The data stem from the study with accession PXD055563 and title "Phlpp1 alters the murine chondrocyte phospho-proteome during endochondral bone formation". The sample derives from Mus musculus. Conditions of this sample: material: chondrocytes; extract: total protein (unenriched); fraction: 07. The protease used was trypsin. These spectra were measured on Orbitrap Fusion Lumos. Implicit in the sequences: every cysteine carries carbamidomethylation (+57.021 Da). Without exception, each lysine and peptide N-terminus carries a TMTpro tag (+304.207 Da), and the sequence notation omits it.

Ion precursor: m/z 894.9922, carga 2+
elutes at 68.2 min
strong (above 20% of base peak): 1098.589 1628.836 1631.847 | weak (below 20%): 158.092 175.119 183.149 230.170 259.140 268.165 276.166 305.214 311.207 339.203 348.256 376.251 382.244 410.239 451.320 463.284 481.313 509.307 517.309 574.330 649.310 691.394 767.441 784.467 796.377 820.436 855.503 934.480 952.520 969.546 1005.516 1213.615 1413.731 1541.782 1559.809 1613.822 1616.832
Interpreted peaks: y1 at 175.119 | y2 at 276.166 | y5 at 517.309 | y6 at 574.330 | y8 at 784.467 | y9 at 855.503 | y10 at 969.546 | y11 at 1098.589 | y12 at 1213.615 | y14 at 1413.731 | b1 at 376.251 | b2 at 463.284 | b4 at 691.394 | b5 at 820.436 | b6 at 934.480 | b7 at 1005.516 | y1-NH3 at 158.092 | y2-NH3 at 259.140 | y8-NH3 at 767.441 | y10-NH3 at 952.520 | a1 at 348.256 | internal PIG at 268.165 | internal APIG at 339.203 | internal PIGAA at 410.239 | internal PIGAAV at 509.307 | whole tag at 305.214
ID: ASIDENAPIGAAVTR
Assignment confidence: very high, 99%
Other contenders: none
Elemental formula: C70[13C]7H130N20[15N]2O26; Calculated mass: 1787.9702 Da; Share of listed intensity explained: 55%; Backbone bonds with an ion: 11 of 14; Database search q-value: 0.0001; Taxon: Mus musculus; Neutral mass: 1787.970 Da